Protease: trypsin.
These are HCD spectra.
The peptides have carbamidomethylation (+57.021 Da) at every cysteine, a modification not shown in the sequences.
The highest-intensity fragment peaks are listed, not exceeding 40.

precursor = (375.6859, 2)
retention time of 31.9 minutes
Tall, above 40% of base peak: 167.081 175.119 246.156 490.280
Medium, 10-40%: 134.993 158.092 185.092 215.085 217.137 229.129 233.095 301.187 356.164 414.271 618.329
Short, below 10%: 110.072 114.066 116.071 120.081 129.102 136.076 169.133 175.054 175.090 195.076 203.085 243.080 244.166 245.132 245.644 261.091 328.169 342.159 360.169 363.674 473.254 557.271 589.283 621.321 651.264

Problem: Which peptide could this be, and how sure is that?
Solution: EMLMAR (90%)

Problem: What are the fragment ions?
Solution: y4 at 490.280; y2 at 246.156; y1 at 175.119; a2 at 233.095; y2-NH3 at 229.129; internal ML-CO at 217.137; b3-H2O at 356.164; y1-NH3 at 158.092; y5 at 621.321; y3-NH3 at 360.169; b2-H2O at 243.080; internal ML at 245.132; internal MA at 203.085; y4++ at 245.644; b2 at 261.091; internal MA-CO at 175.090; y4-NH3 at 473.254

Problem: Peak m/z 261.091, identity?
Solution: m/z 261.091 is labelled b2, which refers to the first 2 residues (EM), charge 1+.

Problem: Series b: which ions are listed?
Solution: b2.

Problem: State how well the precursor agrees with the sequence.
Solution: That is an error of +1.1 ppm, since the calculated m/z is 375.6855.

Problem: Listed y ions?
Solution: y1, y2, y4 and y5.